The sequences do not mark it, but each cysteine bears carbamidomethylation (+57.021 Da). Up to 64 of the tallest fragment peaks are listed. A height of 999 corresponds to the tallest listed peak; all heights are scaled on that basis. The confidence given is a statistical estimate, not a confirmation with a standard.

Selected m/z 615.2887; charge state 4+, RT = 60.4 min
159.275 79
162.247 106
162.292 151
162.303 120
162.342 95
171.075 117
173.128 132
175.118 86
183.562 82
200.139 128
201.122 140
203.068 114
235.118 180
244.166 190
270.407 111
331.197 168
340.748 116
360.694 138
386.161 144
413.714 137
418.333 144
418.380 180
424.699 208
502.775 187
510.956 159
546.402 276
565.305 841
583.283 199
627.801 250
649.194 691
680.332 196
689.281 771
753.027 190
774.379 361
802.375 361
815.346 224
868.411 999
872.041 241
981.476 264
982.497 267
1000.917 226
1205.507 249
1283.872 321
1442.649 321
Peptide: DSNRESISDSLSGELSTDPHSPK (fairly high)
Mods: none
Monoisotopic mass: 2457.1256 Da
Error: +0.1 ppm
Matched intensity: 37%
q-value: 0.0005
From protein: Programmed cell death protein 4 (pdcd4a, A0A6P6JKF3)
Assignments: 203.068 b2; 244.166 y2; 331.197 y3; 565.305 y5; 627.801 y12^2+; 680.332 y6; 689.281 b6; 802.375 b7; 868.411 y8

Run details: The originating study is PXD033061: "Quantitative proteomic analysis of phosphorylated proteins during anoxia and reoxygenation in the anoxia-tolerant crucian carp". The sample was obtained from Carassius carassius. Sample details: material: brain; extract: phosphopeptides (TiO2 enrichment). The digestion used trypsin. The measurements were made on Q Exactive.